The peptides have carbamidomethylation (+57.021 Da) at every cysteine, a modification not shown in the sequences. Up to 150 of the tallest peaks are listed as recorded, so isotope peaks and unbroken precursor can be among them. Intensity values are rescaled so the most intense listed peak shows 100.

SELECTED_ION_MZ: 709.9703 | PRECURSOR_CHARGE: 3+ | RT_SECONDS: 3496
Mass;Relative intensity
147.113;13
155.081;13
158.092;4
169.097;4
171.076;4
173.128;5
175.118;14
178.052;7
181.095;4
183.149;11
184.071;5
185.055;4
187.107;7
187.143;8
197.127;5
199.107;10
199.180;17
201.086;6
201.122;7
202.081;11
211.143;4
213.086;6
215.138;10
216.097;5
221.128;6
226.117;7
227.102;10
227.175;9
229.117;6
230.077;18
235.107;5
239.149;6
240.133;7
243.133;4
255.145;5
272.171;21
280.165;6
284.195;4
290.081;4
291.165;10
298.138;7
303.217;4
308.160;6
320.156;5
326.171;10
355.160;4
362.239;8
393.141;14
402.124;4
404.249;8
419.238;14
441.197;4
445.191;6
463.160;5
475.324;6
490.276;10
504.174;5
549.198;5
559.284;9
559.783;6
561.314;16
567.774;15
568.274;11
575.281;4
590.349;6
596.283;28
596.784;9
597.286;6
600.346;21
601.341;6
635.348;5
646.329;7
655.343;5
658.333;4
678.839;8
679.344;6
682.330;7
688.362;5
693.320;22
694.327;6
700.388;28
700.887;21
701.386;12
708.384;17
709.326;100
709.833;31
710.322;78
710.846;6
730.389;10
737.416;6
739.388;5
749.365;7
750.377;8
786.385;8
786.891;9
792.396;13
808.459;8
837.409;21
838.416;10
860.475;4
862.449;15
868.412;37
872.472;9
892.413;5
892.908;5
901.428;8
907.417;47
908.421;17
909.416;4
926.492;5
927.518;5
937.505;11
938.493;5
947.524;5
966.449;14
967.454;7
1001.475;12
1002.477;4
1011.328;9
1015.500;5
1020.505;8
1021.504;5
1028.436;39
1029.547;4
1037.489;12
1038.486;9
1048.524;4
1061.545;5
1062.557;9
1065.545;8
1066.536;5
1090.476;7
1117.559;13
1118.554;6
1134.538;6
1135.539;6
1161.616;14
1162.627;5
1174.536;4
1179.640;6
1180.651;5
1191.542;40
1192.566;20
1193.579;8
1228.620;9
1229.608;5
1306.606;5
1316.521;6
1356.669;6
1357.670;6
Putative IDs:
- STNCFGDNDPIDVCEIGSK, 90%
Chemical formula: C86H134N24O35S2; Monoisotopic mass: 2126.8885 Da; Precursor error: +0.3 ppm; Bonds covered: 9 of 18; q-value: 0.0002; Protein match: Inorganic pyrophosphatase 2, mitochondrial (PPA2, Q9H2U2); Residues: 158-176; Taxon: Homo sapiens; Measured neutral mass: 2126.889 Da
Interpreted peaks: 147.113 y1, 291.165 y3, 404.249 y4, 693.320 y6, 792.396 y7, 907.417 y8, 1020.505 y9, 1117.559 y10, 559.284 y10++, 463.160 b4, 1011.328 b9, 171.076 b2-H2O, 559.783 y10++ iso1, 694.327 y6 iso1, 908.421 y8 iso1, 909.416 y8 iso2, 1021.504 y9 iso1, 1118.554 y10 iso1
Another precursor seems to contribute: NDYCCFAAFPR/2 at m/z 710.79, with 175.118 y1, 230.077 b2, 272.171 y2, 393.141 b3, 419.238 y3, 490.276 y4, 561.314 y5, 708.384 y6, 868.412 y7, 1028.436 y8

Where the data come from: Derived from Homo sapiens. Sample details: material: frontal cortex; clinical group: normal. The peptides result from digestion with trypsin. The peptide ions were fragmented by HCD; the mass spectrometer was Q Exactive HF.